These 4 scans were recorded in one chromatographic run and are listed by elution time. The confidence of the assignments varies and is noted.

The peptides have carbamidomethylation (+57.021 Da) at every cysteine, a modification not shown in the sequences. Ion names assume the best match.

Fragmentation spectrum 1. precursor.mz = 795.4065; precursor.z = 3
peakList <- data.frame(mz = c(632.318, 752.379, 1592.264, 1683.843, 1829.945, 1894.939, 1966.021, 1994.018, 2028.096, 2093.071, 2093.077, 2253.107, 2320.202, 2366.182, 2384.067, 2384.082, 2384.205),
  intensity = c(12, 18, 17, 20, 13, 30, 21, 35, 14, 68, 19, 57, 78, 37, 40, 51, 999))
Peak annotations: [(1683.843, "b13+"), (1894.939, "b15+"), (1966.021, "a16+"), (1994.018, "b16+"), (2093.077, "b17+"), (2253.107, "b18+"), (2384.205, "precursor+")]
Matches: {"KNRELQLM(ox)RVM(ox)DHPNVVCL": "90%"}
Calculated mass: 2383.1923 Da; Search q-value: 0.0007; Observed mass: 2383.198 Da

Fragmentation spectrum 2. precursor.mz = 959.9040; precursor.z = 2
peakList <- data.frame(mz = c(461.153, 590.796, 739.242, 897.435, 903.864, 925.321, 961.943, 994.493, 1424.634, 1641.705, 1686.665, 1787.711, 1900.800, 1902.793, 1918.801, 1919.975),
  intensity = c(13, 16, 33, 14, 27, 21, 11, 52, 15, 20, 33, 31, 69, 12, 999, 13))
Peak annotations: [(590.796, "y10++"), (739.242, "b6+"), (897.435, "y8+"), (925.321, "b7+"), (994.493, "y9+"), (1424.634, "y12+"), (1686.665, "b14+"), (1787.711, "b15+"), (1918.801, "precursor+")]
Matches: {"YDTDEDWPGPRCGHTL": "90%"}
Calculated mass: 1917.7952 Da; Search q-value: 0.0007; Observed mass: 1917.793 Da

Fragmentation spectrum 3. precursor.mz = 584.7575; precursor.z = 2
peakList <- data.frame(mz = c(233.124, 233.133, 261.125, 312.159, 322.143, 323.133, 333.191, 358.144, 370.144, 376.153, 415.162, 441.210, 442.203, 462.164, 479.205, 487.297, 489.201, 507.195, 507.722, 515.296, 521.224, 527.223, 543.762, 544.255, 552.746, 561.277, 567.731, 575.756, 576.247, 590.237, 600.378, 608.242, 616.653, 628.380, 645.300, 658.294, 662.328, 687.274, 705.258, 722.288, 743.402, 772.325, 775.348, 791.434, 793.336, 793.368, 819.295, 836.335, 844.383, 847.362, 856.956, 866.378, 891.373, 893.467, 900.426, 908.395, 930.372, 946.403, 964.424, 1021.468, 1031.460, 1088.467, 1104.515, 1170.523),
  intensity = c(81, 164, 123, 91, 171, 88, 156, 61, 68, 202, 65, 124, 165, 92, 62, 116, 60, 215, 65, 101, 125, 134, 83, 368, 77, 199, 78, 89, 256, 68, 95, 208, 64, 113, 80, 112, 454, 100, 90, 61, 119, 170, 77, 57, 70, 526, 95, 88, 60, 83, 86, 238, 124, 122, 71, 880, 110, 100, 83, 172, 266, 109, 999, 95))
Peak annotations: [(233.133, "a2+"), (261.125, "b2+"), (333.191, "y2+"), (358.144, "b3-H2O+"), (376.153, "b3+"), (462.164, "internal-DMTN"), (507.195, "b4+"), (544.255, "y4-NH3+"), (561.277, "y4+"), (575.756, "precursor-H2O++"), (576.247, "precursor-NH3++"), (590.237, "b5-H2O+"), (608.242, "b5+"), (645.300, "y5-NH3+"), (662.328, "y5+"), (705.258, "b6-NH3+"), (722.288, "b6+"), (775.348, "y6-H2O+"), (793.368, "y6+"), (819.295, "b7-NH3+"), (836.335, "b7+"), (891.373, "y7-NH3+"), (900.426, "b8-CH4SO+"), (908.395, "y7+"), (946.403, "b8-H2O+"), (964.424, "b8+"), (1021.468, "y8+")]
Matches: {"M(ox)LDMTNNKW": "90%"}
Calculated mass: 1167.5053 Da; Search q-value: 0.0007; Observed mass: 1167.500 Da

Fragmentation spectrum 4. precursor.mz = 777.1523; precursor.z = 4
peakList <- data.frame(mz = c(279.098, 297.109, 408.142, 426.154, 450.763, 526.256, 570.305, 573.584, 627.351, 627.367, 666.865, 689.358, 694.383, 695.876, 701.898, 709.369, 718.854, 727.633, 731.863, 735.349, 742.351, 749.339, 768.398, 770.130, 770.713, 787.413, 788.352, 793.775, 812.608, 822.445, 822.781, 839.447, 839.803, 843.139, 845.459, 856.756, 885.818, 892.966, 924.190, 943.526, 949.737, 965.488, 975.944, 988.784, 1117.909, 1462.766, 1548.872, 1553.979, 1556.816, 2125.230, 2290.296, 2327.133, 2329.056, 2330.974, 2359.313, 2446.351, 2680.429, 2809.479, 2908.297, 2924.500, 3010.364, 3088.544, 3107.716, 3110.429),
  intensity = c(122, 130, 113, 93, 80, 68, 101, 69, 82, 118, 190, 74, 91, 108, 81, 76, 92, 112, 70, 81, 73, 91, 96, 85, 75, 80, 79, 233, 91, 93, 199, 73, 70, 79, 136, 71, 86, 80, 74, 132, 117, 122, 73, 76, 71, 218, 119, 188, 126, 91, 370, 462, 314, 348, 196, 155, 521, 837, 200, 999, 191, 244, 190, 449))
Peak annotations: [(279.098, "y2-H2O+"), (297.109, "y2+"), (408.142, "y3-H2O+"), (426.154, "y3+"), (787.413, "b7+"), (943.526, "b16++"), (1462.766, "b26++"), (2290.296, "b20+"), (2359.313, "b21-H2O+"), (2446.351, "b22-H2O+"), (2680.429, "b24+"), (2809.479, "b25+"), (2924.500, "b26+")]
Matches: {"VIGRDM(ox)VIYPKLIHPHPPPISSSEEDY": "60%", "another sequence or form": "40%"}
Observed mass: 3104.580 Da

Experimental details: Taxonomy: Arabidopsis thaliana. The study maps in vitro phosphorylation sites of the Arabidopsis phosphatase BSU1 (Kelch domain, phosphatase domain and full-length protein) expressed in baculovirus-infected insect cells. The proteins were analysed alone (control) or after incubation with the GSK3 kinase BIN2 expressed in E. coli, with ATP and MgCl2. Recombinant proteins run on SDS-PAGE, Coomassie-stained bands excised and digested with trypsin or chymotrypsin; nano-LC C18 reversed-phase separation with data-dependent MS/MS on a timsTOF Pro (PASEF) or Orbitrap Fusion (HCD, ion trap MS2). Protease used: chymotrypsin.